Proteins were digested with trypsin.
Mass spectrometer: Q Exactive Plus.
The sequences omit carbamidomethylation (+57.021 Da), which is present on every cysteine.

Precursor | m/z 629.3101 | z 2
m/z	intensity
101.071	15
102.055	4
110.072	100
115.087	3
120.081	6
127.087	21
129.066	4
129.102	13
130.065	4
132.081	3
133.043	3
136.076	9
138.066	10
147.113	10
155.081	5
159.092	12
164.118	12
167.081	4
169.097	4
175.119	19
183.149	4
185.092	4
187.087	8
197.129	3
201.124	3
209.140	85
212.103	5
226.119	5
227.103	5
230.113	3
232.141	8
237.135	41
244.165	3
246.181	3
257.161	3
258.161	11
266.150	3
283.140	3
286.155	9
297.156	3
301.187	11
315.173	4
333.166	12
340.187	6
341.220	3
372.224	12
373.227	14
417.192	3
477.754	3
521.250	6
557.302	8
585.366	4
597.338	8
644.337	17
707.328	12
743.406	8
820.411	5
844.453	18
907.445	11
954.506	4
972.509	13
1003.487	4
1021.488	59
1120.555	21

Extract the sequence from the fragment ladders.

The 2+ precursor at m/z 629.3101 corresponds to a neutral mass of 1256.606 Da.

Take water plus a proton (19.018) as the start and read the y series from the C-terminus:
y1 175.119: +156.101 = R
y 521.250: +346.131 = a gap of unknown composition
y 707.328: +186.078 = W
y 820.411: +113.083 = L/I
y 907.445: +87.034 = S
y 1021.488: +114.043 = N
y 1120.555: +99.067 = V
Gap from the last y ion to MH+: 137.06 = H

Putting the steps together: HVNSLW{346.131}R. This is not a full sequence. Mass does not tell L from I, so L stands for either.

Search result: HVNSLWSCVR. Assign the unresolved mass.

- SC[Carbamidomethyl]V: calculated 346.131, observed 346.131
Peptide mass: 1256.608 Da (calculated).

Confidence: 99%
Interpreted peaks:
  110.072 H immonium
  209.140 a2
  1021.488 y8
  237.135 b2
  1120.555 y9
  175.119 y1
  159.092 W immonium
  333.166 b3-H2O
  707.328 y5
  907.445 y7
  521.250 y4
  820.411 y6
  133.043 C(cam) immonium
  257.161 y2-NH3
  201.124 internal-SL
  417.192 y3-NH3